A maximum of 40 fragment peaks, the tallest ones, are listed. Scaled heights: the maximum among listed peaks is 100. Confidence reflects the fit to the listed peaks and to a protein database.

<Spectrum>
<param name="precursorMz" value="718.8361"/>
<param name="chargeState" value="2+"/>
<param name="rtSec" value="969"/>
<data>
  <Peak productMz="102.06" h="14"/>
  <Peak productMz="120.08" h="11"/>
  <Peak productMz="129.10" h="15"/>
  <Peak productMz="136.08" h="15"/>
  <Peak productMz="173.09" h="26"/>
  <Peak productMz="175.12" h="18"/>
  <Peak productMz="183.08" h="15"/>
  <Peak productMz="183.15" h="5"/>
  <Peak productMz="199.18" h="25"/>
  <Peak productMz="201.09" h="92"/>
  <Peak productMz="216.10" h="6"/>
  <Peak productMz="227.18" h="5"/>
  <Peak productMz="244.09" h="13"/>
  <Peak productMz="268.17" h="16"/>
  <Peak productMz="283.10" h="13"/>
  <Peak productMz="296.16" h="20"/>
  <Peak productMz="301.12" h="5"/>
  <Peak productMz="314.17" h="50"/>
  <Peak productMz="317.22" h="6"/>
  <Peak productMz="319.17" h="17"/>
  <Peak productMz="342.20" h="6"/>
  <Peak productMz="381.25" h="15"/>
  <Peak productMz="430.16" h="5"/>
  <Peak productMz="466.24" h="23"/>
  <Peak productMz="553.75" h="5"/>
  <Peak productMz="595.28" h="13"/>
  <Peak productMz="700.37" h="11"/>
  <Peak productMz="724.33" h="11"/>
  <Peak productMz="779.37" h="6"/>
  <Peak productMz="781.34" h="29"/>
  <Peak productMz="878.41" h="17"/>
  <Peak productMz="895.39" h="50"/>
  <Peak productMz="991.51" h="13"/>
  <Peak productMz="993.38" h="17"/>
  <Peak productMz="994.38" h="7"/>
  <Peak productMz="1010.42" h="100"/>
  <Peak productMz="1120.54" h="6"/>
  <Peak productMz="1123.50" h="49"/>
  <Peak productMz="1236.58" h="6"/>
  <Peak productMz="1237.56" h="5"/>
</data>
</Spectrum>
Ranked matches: {"EALIDNGEEFSGR": "near certain, 99%"}
Modified residues: none; Molecular formula: C60H93N17O24; Intensity explained: 79%; Backbone bonds with an ion: 10 of 12; Species: Homo sapiens; Stretches of unproven order: E1-A2, S11-G12
Fragment ions:
y9: 1010.42
b2: 201.09
b3: 314.17
y8: 895.39
y10: 1123.50
y7: 781.34
a2: 173.09
LI-CO internal: 199.18
y4: 466.24
b3-H2O: 296.16
y1: 175.12
y3: 319.17
y9-NH3: 993.38
b2-H2O: 183.08
a1: 102.06
y5: 595.28
NGE-H2O internal: 283.10
y6: 724.33
imm. F: 120.08
LID internal: 342.20
y11: 1236.58
LI internal: 227.18
NGE internal: 301.12
NGEE internal: 430.16

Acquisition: Organism of origin: Homo sapiens. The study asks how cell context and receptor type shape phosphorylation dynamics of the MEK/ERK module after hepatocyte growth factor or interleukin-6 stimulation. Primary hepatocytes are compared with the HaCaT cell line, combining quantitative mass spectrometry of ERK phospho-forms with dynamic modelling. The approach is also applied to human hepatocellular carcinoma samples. enzyme=trypsin. Fragmentation: HCD.